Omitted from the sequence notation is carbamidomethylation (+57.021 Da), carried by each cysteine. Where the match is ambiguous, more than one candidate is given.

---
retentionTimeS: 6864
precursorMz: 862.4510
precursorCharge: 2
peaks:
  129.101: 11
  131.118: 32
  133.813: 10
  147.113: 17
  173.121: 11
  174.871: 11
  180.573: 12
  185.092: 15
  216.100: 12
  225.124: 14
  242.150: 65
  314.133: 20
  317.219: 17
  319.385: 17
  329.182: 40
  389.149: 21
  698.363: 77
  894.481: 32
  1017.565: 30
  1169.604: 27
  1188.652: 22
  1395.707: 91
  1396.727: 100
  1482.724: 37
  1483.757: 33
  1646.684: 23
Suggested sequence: LQSPEFQSLFTEGLK
Probability: 0.90
Formula: C79H122N18O25; Calculated monoisotopic mass: 1722.8829 Da; Intensity explained: 58%; Bonds covered: 6 of 14; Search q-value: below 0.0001; Source protein: CCA tRNA nucleotidyltransferase 1, mitochondrial (Trnt1, Q8K1J6); Position in protein: 32-46; Measured neutral mass: 1722.887 Da; Order taken from the database: L1-Q2, P4-E5, F6-Q7, S8-E12, G13-L14
Annotated peaks: y1 147.113, y3 317.219, y8 894.481, y10 1169.604, y12 1395.707, y12(2+) 698.363, y13 1482.724, b2 242.150, b3 329.182, y1-18 129.101, b2-17 225.124, int SP 185.092, int SPE 314.133

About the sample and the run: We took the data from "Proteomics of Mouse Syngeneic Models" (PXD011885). Sample organism: Mus musculus. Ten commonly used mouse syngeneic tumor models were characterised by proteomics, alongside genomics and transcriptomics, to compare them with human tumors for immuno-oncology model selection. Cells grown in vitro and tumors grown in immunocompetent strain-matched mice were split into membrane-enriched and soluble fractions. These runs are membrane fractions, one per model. Recorded for this sample: strain: MC38; tumor type: colorectal cancer; extract: membrane-enriched fraction. The enzyme used for digestion was trypsin. Fragmentation: HCD; instrument: Q Exactive.